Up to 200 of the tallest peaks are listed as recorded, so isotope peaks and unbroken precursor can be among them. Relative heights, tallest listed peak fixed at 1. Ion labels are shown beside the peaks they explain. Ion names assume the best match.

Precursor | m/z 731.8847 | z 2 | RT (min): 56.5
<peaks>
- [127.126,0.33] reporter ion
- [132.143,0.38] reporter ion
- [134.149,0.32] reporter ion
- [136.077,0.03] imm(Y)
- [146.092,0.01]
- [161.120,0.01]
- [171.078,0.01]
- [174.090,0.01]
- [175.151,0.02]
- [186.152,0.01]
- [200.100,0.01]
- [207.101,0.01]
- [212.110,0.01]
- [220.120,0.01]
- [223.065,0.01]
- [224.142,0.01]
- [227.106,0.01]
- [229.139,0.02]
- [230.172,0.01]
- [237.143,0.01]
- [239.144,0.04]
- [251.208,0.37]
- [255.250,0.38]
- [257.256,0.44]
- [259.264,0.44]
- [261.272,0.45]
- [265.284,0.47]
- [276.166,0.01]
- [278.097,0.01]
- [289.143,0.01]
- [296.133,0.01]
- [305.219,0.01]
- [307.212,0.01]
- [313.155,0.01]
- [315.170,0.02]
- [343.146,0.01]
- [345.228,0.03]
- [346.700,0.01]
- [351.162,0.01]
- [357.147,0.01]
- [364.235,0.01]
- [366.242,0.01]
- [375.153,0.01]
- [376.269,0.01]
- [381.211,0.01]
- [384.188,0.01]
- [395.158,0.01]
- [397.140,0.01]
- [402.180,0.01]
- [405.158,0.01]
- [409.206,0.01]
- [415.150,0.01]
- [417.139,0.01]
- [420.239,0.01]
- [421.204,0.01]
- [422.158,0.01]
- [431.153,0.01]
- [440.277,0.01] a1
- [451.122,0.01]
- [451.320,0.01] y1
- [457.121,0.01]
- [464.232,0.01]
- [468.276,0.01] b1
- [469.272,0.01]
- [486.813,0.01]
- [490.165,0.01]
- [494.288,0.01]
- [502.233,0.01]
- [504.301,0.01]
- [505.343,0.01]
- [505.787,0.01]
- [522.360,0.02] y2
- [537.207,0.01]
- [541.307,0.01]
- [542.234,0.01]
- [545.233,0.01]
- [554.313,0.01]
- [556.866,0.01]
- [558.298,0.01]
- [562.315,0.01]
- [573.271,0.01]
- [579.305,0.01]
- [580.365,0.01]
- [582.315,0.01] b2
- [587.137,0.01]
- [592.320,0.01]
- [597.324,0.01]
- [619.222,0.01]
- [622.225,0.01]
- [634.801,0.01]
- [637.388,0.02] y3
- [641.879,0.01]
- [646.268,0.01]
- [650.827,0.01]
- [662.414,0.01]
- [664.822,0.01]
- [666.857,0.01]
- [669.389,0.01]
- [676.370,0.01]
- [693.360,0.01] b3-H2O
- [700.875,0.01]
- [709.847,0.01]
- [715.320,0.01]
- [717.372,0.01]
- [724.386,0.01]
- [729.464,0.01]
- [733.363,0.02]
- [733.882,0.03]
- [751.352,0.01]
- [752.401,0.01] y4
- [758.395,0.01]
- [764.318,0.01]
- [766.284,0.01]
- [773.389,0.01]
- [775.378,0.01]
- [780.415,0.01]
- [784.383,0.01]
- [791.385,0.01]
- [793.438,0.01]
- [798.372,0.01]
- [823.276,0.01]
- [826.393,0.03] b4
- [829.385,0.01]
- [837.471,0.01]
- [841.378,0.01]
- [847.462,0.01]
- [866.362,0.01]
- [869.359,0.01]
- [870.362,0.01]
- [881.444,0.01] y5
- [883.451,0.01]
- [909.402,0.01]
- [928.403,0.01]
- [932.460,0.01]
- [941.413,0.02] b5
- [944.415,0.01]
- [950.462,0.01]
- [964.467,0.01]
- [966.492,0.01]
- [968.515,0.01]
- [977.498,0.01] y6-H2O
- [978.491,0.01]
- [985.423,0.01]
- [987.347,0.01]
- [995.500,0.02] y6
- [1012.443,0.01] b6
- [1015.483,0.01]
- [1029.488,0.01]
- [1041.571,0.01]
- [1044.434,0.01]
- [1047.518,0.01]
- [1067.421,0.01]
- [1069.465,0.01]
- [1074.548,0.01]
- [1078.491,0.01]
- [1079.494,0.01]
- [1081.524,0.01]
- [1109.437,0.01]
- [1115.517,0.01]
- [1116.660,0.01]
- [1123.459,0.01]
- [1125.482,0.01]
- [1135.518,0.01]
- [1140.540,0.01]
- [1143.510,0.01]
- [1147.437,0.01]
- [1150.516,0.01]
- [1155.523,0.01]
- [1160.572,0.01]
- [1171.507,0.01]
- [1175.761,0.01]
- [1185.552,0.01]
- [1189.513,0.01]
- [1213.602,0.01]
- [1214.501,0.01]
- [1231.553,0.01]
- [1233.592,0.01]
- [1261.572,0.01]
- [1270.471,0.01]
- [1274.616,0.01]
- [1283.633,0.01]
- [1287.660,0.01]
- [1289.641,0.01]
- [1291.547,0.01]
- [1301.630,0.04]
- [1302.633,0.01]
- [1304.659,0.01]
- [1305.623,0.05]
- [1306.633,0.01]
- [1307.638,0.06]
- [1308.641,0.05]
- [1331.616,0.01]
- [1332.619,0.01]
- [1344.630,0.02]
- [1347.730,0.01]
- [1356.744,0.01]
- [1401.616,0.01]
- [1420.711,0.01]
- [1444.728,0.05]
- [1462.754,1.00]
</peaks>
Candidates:
1. (tmtpro)-YNEDDAK(tmtpro) | high, 90%
PTMs: a TMTpro tag on the N-terminus and a TMTpro tag on K7
Monoisotopic mass: 1461.7597 Da
Backbone bonds with an ion: 6 of 6
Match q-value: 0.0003

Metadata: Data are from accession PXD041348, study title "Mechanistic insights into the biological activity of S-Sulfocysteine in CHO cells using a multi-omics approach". The sample was obtained from Cricetulus griseus. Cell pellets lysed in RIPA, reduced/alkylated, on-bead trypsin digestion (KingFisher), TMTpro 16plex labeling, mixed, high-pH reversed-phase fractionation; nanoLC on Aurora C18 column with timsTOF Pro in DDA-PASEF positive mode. Sample conditions: run type: fraction series; strain: CHO-K1 GS; material: cells; extract: tryptic peptides, high pH reversed-phase fraction; fraction: fraction 1. For digestion, trypsin was used. Instrument: timsTOF Pro.